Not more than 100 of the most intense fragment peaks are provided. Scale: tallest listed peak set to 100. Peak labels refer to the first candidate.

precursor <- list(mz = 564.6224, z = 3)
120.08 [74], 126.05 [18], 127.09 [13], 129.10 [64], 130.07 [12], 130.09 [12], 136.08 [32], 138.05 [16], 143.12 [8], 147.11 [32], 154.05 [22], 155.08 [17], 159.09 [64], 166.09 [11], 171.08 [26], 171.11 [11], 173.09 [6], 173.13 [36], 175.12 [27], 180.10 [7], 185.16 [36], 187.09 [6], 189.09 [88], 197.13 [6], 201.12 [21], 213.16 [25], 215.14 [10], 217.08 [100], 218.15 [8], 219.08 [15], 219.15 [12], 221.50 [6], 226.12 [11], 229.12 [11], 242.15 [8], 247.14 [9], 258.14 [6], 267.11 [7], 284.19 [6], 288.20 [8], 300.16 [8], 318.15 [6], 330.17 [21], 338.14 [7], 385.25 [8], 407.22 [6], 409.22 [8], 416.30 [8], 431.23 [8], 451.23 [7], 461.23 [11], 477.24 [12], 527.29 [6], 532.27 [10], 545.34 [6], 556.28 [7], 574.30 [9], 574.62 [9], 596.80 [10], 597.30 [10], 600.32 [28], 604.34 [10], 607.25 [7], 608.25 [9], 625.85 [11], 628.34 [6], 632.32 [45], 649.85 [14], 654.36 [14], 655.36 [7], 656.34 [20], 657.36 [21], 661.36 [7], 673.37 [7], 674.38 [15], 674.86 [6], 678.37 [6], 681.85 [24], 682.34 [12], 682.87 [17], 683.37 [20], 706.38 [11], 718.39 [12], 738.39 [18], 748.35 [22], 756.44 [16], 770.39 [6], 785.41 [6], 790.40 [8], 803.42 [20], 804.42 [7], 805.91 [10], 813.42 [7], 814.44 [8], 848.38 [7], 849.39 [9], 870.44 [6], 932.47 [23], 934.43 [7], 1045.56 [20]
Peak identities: 147.11 y1+ | 416.30 y3+ | 545.34 y4+ | 674.38 y5+ | 803.42 y6+ | 932.47 y7+ | 1045.56 y8+ | 596.80 y9++ | 632.32 y10++ | 681.85 y11++ | 738.39 y12++ | 217.08 b2+ | 330.17 b3+ | 129.10 y1-H2O+ | 130.09 y1-NH3+ | 785.41 y6-H2O+ | 600.32 y10-CH4SO++ | 649.85 y11-CH4SO++ | 189.09 a2+ | 284.19 internal LVA | 318.15 internal VAM[+15.9949] | 431.23 internal LVAM[+15.9949] | 597.30 y9++ iso1
Candidate: SELVAM[+15.9949]LEEEELRK
Posterior probability: 99%
PTMs: oxidation on M6
Theoretical neutral mass: 1690.8448 Da
Precursor error: +0.4 ppm
Bond coverage: 11 of 13
Source protein: ADP-ribosylation factor-like protein 1 (ARL1, P40616)
Protein's organism: Homo sapiens
Measured neutral mass: 1690.845 Da

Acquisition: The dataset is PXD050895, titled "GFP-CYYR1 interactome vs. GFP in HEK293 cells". Species of origin: Homo sapiens. Sample details: strain: HEK293; material: cell lysate; extract: GFP-Trap affinity pull-down. Cleavage enzyme: trypsin. Spectra were recorded on Q Exactive HF-X using HCD fragmentation.